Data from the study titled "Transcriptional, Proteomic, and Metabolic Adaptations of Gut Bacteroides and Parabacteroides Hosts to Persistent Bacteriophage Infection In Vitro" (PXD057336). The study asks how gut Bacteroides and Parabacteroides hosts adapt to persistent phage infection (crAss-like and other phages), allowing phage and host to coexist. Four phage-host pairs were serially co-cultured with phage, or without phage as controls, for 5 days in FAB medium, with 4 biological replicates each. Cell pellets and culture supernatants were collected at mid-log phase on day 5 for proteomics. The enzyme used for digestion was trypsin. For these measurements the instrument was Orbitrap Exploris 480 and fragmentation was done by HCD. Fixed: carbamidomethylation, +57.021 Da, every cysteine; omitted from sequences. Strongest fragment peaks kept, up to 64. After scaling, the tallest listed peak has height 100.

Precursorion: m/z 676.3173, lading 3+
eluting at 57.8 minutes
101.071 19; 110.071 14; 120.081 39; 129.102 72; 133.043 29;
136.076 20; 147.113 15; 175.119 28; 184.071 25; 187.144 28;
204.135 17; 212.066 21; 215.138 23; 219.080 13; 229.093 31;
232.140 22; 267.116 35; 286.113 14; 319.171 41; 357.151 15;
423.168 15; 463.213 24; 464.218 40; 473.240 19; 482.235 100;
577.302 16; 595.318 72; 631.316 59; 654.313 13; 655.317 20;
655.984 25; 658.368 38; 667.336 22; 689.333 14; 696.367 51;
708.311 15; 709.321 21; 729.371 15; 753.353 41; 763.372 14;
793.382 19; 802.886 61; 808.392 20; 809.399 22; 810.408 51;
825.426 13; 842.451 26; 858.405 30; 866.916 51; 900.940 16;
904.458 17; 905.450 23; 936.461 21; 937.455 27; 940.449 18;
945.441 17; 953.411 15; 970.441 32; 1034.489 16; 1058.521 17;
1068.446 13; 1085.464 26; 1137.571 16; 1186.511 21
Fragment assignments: y1 +R (175.119), y2 +G (232.140), y9 (1034.489), y11 2+ +AR (631.316), y13 2+ +ED (753.353), y14 2+ +V (802.886), y15 2+ +Q (866.916), y16 2+ +F (940.449), b3 +M[Oxidation]FQ (423.168), y15-NH3 2+ (858.405), a2 (267.116), imm. Q (101.071), imm. F (120.081), imm. Y (136.076)
Match: M[Oxidation]FQVEDARPYAENVEGR (99%)
Chemical formula: C86H131N25O30S; Calculated monoisotopic mass: 2025.9214 Da; Mass error: +4.3 ppm; Explained intensity: 26%; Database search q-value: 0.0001
Further peaks fit a co-eluting peptide: NNGAKPFLTDCNTLYSGR (3+), giving b2 (229.093), b3 (286.113), y3 (319.171), b4 (357.151), y4 (482.235), y5 (595.318), y6 (696.367), b7 (729.371), y7 (810.408), b8 (842.451), y8 (970.441), b10 (1058.521), y9 (1085.464), y10 (1186.511)